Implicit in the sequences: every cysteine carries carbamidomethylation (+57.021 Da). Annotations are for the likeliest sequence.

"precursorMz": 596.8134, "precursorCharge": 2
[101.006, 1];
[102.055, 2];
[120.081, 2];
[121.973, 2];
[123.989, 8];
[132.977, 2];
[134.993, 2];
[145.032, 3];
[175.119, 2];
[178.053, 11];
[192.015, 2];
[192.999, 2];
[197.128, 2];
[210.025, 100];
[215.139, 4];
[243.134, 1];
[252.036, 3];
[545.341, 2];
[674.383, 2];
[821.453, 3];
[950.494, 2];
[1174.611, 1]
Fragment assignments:
a1 102.055
immonium F 120.081
y1 175.119
a2 215.139
b2 243.134
y4 545.341
y5 674.383
y6 821.453
y7 950.494
Call: ELEFEEKLR
Match probability: 90%
PTMs: none; Error: -1.1 ppm; Backbone bonds with an ion: 5 of 8; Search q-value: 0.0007; Order not fixed by the main ion series: E1-L2, E6-L8

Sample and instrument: The proteins were cleaved with trypsin. MS/MS acquired on Orbitrap Fusion. Fragment peaks have been charge-reduced to 1+ wherever their charge could be determined.